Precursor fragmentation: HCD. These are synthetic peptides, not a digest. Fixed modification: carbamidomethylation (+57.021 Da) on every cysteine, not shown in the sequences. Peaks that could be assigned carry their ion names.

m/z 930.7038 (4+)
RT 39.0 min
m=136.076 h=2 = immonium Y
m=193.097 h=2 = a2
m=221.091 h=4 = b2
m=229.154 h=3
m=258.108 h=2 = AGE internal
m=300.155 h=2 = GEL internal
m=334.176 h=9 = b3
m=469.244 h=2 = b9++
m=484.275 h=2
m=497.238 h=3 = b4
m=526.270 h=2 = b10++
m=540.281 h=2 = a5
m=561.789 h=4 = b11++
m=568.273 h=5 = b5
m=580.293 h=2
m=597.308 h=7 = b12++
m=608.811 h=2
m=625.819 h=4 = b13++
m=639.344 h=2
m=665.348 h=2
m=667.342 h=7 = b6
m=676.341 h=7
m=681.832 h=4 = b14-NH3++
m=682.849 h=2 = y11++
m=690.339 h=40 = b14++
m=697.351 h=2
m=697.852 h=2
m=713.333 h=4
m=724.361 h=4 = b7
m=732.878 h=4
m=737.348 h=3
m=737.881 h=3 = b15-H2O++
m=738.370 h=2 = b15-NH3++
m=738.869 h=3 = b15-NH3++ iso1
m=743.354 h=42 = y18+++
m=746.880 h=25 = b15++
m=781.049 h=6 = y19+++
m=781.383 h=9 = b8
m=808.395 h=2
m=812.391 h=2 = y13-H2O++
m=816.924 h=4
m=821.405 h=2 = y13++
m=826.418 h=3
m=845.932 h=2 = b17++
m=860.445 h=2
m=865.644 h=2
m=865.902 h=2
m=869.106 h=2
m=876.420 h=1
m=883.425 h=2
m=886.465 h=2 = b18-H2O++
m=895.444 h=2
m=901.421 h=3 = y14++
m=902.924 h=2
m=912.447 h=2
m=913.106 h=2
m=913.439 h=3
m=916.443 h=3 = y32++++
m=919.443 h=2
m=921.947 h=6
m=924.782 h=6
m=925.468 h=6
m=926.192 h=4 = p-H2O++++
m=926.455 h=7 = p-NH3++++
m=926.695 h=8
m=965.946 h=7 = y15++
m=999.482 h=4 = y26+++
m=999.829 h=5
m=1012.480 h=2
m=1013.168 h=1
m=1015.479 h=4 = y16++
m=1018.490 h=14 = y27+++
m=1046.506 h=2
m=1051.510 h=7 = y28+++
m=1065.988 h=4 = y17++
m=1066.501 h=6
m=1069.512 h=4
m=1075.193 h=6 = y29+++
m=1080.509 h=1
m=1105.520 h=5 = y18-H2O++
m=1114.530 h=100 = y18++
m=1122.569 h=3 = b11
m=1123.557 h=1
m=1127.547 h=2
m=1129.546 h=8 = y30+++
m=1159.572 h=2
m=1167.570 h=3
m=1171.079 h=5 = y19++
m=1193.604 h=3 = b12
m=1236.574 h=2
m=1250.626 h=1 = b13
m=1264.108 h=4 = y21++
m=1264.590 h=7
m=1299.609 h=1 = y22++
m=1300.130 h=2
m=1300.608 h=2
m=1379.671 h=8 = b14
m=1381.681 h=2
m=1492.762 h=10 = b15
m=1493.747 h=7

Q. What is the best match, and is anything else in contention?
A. GYLYAVGGRNAAGELPTVECYNPRTNEWTYVAK
Match probability: 99%